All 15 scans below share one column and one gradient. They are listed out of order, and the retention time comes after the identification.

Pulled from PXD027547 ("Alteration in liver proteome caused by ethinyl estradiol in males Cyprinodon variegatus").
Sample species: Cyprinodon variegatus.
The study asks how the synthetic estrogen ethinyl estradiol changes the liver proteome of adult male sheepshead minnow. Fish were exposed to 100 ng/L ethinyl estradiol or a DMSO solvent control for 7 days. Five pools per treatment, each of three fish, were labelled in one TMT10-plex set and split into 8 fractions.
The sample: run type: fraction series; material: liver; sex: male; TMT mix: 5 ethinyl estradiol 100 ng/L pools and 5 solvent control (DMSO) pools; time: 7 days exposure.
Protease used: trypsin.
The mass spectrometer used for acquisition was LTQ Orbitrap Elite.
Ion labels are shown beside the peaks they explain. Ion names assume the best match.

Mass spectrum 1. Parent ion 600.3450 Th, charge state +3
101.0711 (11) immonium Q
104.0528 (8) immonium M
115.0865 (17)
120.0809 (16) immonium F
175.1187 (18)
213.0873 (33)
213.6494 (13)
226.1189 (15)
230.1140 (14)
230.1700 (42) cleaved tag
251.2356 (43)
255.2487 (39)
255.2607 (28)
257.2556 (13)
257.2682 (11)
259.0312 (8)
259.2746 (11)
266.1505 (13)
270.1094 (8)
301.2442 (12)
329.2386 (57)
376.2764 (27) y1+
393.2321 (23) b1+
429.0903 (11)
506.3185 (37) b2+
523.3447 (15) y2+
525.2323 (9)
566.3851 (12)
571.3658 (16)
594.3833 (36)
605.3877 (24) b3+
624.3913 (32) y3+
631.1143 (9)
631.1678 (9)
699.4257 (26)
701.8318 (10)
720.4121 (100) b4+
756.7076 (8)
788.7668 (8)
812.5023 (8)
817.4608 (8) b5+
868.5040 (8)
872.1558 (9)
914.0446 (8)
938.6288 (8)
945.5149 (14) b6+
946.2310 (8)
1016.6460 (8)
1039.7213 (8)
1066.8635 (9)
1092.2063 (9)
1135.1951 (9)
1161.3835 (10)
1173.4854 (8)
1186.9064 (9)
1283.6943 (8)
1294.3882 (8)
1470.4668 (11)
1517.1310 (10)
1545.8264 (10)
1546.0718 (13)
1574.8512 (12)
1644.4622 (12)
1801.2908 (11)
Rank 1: (+229.16)-YIVDPQMVTFK(+229.16)
Match confidence: 0.99
RT (min): 147.4

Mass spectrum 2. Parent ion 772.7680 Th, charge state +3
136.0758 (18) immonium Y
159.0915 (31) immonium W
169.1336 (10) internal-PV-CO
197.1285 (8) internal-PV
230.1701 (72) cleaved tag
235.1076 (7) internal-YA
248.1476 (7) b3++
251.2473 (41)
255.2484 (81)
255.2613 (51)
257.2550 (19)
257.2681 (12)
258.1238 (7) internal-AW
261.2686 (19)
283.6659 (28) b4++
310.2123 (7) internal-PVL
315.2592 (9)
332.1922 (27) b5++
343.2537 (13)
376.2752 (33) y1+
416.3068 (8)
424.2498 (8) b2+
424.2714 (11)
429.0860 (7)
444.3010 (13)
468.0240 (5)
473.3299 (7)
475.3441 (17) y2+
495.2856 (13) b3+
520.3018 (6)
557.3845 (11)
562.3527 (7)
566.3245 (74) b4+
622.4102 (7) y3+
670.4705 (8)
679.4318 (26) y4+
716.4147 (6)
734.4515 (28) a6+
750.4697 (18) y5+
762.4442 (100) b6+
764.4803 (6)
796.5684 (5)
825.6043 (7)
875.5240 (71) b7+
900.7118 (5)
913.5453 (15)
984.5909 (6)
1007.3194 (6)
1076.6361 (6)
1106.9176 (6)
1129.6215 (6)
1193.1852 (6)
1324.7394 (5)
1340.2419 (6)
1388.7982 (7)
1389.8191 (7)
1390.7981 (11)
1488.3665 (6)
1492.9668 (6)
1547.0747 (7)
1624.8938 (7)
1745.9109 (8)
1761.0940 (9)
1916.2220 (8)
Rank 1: (+229.16)-GHAAPVLYAAWAEAGFVK(+229.16)
Match confidence: 0.99
RT (min): 147.7

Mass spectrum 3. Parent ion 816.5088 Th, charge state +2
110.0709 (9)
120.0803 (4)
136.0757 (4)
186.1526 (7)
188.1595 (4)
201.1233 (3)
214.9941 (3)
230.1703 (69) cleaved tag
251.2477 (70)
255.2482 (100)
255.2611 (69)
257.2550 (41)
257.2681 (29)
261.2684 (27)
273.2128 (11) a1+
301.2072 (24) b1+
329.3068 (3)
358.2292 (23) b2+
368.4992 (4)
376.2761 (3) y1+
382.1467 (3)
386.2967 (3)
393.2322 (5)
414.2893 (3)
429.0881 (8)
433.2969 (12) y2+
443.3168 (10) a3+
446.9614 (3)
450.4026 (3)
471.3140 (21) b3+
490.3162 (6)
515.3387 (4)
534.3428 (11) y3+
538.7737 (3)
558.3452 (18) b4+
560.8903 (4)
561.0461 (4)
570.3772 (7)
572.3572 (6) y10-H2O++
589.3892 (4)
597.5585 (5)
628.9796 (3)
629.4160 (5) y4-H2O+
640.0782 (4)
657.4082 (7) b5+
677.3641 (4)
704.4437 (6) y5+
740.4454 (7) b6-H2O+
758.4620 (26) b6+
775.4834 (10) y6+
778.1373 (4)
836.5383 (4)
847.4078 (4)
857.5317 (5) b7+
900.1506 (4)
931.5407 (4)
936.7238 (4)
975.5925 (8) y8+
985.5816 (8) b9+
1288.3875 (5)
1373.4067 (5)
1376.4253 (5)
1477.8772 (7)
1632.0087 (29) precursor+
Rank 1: (+229.16)-AGISVTVAGLTGK(+229.16)
Match confidence: 0.99
Probable second peptide in the scan: (+229.16)-ALTGPVYLVGGK(+229.16)/2 at m/z 817.01, with b2+ 414.29, y3+ 490.32, b3+ 515.34, y4+ 589.39, b7+ 931.54
RT (min): 129.0

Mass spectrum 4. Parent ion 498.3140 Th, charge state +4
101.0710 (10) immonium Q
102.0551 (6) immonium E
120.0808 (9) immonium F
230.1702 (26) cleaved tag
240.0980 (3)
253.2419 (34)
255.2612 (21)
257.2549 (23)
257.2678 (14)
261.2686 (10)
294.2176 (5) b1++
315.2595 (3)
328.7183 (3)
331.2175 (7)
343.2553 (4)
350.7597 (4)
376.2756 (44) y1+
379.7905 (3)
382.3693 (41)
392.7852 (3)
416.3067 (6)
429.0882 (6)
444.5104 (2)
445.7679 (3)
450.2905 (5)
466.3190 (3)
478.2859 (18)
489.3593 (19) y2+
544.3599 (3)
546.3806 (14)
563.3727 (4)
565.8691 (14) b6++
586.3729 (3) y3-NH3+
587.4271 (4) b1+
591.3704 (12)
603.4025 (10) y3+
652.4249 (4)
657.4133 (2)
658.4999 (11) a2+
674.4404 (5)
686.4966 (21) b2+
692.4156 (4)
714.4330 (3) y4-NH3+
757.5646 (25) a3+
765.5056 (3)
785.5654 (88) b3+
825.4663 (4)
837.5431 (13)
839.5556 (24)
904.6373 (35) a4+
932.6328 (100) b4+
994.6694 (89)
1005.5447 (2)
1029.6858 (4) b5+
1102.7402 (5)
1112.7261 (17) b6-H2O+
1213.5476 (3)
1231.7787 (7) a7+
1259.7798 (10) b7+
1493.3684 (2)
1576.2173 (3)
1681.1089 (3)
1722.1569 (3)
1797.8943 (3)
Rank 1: (+229.16)-K(+229.16)VVFPTEQNLK(+229.16)
Match confidence: 0.99
RT (min): 103.0

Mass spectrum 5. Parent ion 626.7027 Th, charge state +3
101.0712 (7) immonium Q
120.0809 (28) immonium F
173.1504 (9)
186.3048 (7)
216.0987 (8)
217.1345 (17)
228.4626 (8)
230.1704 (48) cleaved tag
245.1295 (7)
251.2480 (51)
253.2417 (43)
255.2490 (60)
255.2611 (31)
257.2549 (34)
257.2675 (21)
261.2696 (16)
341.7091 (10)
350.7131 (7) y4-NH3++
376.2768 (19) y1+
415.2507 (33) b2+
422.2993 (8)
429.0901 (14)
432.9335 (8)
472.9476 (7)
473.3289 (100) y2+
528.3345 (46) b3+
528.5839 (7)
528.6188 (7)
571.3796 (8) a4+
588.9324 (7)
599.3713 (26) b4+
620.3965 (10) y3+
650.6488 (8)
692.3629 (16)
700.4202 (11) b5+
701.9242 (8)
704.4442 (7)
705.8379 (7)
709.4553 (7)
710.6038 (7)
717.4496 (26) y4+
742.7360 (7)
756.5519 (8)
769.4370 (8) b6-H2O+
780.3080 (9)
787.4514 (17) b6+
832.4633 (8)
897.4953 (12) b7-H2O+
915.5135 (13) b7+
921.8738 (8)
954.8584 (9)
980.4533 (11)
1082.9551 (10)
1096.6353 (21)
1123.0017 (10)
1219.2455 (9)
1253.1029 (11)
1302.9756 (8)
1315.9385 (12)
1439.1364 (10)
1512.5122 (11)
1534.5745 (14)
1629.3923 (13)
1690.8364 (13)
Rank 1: (+229.16)-GQIATSQVFPFPK(+229.16)
Match confidence: 0.99
RT (min): 135.7

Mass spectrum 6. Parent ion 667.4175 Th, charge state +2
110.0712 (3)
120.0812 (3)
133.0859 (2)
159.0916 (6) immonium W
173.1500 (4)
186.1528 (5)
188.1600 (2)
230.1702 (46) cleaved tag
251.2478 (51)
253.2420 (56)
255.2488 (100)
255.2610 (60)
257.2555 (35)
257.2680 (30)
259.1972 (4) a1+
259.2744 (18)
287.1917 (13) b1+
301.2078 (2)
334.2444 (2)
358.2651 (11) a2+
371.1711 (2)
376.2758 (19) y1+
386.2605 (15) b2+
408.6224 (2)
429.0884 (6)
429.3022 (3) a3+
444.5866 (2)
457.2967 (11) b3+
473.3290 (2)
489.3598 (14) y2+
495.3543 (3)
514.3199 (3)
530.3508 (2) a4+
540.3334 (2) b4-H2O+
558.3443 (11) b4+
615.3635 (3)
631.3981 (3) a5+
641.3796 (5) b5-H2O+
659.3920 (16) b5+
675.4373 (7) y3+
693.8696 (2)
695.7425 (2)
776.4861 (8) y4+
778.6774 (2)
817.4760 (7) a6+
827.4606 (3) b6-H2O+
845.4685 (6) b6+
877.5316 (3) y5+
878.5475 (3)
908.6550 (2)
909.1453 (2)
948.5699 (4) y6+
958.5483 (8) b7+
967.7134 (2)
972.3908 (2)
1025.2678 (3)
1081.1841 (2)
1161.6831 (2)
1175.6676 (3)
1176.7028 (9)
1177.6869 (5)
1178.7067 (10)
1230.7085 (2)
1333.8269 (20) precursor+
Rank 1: (+229.16)-GVATTWLK(+229.16)
Match confidence: 0.99
RT (min): 113.5

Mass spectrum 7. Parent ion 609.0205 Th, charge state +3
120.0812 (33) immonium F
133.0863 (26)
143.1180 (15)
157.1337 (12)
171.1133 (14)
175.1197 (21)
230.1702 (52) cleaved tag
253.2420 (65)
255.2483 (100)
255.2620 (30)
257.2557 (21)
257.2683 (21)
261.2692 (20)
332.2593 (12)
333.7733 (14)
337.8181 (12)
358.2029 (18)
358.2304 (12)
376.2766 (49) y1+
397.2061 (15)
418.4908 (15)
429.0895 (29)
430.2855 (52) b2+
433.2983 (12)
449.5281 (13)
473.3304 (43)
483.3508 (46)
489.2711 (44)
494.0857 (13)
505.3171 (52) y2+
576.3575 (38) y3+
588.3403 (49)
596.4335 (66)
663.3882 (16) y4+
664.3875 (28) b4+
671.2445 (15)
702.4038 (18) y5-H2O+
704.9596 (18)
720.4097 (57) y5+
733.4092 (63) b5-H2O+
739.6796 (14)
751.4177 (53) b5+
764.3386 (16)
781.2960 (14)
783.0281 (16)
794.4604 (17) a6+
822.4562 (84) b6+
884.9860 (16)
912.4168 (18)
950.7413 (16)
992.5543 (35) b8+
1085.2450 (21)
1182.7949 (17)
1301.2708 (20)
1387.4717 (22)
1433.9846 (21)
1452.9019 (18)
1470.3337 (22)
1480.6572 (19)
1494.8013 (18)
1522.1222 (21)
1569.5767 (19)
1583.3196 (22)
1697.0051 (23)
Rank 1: (+229.16)-SLFSSALGLGSAEK(+229.16)
Match confidence: 0.99
RT (min): 144.9

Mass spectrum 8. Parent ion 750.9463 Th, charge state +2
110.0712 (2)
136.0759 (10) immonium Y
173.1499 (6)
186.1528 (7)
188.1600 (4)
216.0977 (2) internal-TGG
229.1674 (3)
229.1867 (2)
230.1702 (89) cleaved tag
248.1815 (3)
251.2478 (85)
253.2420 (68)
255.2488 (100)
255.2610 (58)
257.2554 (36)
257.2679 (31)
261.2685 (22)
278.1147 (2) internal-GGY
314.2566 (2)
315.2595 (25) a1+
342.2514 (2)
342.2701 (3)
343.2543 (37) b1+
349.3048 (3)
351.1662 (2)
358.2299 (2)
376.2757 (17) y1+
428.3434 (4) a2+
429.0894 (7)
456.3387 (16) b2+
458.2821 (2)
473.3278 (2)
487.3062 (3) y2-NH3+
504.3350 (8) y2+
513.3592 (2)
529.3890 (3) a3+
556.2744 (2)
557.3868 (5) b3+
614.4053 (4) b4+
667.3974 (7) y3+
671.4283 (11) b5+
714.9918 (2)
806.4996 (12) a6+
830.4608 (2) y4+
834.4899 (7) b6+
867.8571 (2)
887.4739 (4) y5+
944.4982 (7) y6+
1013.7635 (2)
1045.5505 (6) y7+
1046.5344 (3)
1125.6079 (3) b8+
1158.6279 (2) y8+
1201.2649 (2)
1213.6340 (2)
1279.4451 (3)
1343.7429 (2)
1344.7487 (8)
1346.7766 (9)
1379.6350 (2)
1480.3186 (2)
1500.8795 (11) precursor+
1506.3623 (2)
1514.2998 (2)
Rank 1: (+229.16)-LLTGGYYQK(+229.16)
Match confidence: 0.99
RT (min): 110.4

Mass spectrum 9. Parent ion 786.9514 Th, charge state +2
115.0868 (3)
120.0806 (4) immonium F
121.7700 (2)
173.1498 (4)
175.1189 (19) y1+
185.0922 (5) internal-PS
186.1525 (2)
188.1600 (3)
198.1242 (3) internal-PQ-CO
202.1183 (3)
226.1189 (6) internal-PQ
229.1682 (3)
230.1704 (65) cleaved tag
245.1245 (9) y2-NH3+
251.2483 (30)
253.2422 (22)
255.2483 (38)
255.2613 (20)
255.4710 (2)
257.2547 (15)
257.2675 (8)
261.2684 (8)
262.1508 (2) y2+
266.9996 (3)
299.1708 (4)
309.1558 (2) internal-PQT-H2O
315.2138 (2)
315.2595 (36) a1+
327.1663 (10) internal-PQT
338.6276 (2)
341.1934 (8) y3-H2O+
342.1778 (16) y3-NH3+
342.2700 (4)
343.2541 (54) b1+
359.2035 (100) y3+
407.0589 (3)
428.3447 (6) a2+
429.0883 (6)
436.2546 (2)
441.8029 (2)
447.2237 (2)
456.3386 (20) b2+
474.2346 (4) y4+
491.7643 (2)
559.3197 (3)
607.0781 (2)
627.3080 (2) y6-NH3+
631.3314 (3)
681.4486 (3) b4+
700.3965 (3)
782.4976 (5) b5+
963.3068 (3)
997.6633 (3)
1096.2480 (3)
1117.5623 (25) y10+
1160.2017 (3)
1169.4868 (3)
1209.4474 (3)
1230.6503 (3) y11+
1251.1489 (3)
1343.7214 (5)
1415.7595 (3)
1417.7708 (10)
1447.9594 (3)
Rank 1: (+229.16)-LLPQTFLGDPSR
Match confidence: 0.99
RT (min): 143.7

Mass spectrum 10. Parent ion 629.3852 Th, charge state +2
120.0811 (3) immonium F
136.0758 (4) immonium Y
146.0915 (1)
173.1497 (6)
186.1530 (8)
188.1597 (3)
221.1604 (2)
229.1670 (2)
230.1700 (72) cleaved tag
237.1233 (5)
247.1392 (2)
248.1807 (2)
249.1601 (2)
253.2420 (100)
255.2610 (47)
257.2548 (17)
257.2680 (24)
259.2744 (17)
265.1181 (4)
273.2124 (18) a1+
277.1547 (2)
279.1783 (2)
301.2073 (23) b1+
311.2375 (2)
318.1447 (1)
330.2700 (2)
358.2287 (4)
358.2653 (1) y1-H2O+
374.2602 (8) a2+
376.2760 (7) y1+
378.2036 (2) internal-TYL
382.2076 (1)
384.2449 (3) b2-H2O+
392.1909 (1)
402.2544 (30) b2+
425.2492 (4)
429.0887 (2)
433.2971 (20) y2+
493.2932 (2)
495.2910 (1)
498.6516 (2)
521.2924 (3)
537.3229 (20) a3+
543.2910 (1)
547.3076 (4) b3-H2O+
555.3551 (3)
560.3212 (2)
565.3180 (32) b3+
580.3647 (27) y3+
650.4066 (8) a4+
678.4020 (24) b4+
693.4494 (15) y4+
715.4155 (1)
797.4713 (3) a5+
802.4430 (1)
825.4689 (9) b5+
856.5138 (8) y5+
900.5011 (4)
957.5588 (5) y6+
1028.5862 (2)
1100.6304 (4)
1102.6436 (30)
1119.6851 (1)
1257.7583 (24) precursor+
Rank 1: (+229.16)-ATYLFGK(+229.16)
Match confidence: 0.99
RT (min): 115.0

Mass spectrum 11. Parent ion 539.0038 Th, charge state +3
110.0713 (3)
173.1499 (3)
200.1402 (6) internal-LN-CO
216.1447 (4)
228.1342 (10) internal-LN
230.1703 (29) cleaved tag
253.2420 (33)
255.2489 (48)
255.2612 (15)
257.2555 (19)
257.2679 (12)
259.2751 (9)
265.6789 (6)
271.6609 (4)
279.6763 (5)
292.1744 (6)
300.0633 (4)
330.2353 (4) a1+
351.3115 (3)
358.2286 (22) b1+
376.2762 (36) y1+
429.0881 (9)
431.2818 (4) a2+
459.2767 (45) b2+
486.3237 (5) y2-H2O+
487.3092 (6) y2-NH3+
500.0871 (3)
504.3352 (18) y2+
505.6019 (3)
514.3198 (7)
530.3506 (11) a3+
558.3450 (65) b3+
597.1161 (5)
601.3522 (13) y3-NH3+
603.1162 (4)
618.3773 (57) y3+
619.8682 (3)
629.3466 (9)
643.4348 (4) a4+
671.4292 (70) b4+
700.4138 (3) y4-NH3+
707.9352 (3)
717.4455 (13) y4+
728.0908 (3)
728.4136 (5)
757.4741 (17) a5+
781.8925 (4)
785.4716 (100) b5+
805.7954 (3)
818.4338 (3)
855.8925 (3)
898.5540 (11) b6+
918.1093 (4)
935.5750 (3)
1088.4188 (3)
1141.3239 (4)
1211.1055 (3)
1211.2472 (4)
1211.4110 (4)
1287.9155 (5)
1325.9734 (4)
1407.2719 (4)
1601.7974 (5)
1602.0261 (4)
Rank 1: (+229.16)-QTVLNLVNQK(+229.16)
Match confidence: 0.99
RT (min): 117.0

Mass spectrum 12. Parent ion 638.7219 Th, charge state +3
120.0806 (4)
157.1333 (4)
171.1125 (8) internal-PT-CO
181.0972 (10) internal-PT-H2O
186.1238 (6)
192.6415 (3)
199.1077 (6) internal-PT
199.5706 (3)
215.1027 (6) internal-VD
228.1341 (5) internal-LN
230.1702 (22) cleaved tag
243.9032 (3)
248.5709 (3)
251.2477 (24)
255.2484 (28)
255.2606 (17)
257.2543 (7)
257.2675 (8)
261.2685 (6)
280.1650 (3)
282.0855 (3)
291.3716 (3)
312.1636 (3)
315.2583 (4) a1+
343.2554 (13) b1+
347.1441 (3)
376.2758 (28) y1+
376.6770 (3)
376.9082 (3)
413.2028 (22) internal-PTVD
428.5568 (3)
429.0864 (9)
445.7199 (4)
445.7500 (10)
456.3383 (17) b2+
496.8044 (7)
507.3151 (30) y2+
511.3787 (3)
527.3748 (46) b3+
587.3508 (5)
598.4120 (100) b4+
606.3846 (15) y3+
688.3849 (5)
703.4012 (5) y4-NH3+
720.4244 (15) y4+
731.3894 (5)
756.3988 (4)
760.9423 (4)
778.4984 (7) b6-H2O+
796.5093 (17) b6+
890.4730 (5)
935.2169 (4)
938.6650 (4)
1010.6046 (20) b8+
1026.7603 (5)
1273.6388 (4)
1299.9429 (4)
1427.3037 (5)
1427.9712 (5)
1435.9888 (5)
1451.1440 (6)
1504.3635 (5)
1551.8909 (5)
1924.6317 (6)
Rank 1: (+229.16)-ILAAPTVDALNVMK(+229.16)
Match confidence: 0.99
RT (min): 157.7

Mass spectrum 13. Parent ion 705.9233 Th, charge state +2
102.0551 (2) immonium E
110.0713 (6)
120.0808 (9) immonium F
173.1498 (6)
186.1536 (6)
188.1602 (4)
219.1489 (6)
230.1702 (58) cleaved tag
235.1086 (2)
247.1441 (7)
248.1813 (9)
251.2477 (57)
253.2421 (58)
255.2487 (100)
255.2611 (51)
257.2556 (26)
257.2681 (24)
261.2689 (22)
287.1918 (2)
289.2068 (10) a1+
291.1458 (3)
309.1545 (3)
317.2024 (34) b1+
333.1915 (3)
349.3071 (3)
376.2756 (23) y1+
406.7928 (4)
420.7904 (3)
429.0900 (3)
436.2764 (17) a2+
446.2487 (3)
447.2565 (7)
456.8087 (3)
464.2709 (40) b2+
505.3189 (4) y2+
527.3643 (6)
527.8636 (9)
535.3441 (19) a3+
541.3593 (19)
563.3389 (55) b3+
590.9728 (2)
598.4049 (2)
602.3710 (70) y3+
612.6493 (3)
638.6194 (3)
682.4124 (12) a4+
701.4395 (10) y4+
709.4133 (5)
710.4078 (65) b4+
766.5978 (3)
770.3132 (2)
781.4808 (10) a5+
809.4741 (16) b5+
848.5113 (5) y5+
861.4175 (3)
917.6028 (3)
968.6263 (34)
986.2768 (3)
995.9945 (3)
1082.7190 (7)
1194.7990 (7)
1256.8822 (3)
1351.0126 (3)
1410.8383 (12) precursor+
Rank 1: (+229.16)-SFVFVPEK(+229.16)
Match confidence: 0.99
RT (min): 128.0

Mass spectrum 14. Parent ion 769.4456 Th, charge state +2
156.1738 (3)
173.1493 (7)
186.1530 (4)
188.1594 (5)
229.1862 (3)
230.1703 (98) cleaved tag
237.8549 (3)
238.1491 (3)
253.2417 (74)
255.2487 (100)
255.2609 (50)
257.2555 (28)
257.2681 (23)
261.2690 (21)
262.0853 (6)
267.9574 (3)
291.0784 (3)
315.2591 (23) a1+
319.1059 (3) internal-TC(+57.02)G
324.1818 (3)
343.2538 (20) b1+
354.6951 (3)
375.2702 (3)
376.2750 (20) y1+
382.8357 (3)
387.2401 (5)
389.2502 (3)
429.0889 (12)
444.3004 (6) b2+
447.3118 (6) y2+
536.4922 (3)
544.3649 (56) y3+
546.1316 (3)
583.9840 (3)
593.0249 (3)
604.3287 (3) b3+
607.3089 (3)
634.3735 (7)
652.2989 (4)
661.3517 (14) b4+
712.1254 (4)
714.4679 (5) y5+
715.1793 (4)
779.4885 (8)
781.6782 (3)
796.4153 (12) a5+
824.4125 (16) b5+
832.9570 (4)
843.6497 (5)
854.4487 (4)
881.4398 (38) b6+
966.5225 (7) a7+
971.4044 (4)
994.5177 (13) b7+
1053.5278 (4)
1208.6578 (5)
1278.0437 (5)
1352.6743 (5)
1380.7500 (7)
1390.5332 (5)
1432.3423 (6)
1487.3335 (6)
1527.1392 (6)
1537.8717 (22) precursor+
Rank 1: (+229.16)-ITC(+57.02)GYGLPAK(+229.16)
Match confidence: 0.99
RT (min): 107.7

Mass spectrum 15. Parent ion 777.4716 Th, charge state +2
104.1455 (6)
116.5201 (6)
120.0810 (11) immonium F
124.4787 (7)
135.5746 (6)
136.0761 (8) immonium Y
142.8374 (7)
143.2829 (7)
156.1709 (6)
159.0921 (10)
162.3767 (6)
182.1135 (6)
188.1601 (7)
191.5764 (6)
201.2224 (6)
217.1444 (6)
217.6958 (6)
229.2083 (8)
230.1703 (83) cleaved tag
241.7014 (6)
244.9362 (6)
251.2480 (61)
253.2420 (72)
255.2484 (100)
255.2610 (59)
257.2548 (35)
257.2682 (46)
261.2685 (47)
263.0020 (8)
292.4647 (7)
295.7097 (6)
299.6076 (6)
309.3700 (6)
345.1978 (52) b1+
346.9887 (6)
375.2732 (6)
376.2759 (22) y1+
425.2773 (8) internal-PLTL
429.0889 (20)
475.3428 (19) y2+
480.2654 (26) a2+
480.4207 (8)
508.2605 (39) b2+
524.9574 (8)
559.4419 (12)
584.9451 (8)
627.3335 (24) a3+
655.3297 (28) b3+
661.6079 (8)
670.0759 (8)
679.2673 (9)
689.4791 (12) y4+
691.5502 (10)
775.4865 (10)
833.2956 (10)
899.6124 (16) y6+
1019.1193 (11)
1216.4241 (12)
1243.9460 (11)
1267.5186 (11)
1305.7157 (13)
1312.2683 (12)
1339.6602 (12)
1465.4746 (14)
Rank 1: (+229.16)-DYFPLTLVK(+229.16)
Match confidence: 0.98
RT (min): 157.3